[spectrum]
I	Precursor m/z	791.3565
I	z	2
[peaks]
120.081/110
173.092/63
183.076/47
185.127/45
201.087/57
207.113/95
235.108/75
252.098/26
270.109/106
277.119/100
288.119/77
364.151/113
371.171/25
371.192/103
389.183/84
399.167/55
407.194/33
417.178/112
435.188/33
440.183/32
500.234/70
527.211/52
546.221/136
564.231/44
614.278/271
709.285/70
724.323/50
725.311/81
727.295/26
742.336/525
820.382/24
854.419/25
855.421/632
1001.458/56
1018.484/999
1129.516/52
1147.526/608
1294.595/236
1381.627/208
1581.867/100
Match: EASFEYLQNEGER(+10) (prob. 0.99)
Modifications: a heavy SILAC label on R13; Molecular formula: C61[13C]6H98N14[15N]4O26; Error: +0.1 ppm; Share of listed intensity explained: 94%; Backbone bonds with an ion: 10 of 12; Observed mass: 1580.698 Da; Order not shown by the fragments: E1-A2, G11-E12
Explained peaks: 185.13 is y1; 371.19 is y3; 500.23 is y4; 614.28 is y5; 742.34 is y6; 855.42 is y7; 1018.48 is y8; 1147.53 is y9; 1294.60 is y10; 1381.63 is y11; 201.09 is b2; 288.12 is b3; 435.19 is b4; 564.23 is b5; 727.30 is b6; 724.32 is y6-H2O; 725.31 is y6-NH3; 1001.46 is y8-NH3; 1129.52 is y9-H2O; 183.08 is b2-H2O; 270.11 is b3-H2O; 417.18 is b4-H2O; 546.22 is b5-H2O; 709.29 is b6-H2O; 173.09 is a2; 407.19 is a4; 207.11 is internal SF-CO; 235.11 is internal SF; 277.12 is internal FE; 364.15 is internal SFE; 440.18 is internal FEY; 527.21 is internal SFEY; 120.08 is immonium F

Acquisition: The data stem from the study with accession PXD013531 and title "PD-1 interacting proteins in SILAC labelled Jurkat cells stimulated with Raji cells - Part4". Species of origin: Homo sapiens. The study identifies proteins that interact with PD-1 in Jurkat T cells expressing Twin-Strep-tagged PD-1 after contact with SILAC heavy-labelled Raji B cells, expressing or lacking PD-L1, that present the superantigen SEE. Cells were analysed before stimulation and after 2 min of stimulation, in three independent replicates. Jurkat-PD-1-OST cells mixed with SILAC heavy (Lys8/Arg10) Raji cells plus SEE, lysed in n-dodecyl-β-maltoside, Strep-Tactin affinity purification, trypsin digestion; Orbitrap Fusion Lumos HCD data-dependent acquisition. Experimental condition: strain: Jurkat T cells with heavy-labelled Raji B cells; material: PD-1-OST affinity-purified complexes from cell lysate; extract: Strep-Tactin affinity purification. The proteins underwent trypsin digestion. MS/MS acquired on Orbitrap Fusion Lumos. These are deconvoluted peaks, so an ion of higher charge, the precursor included, can appear at its 1+ m/z.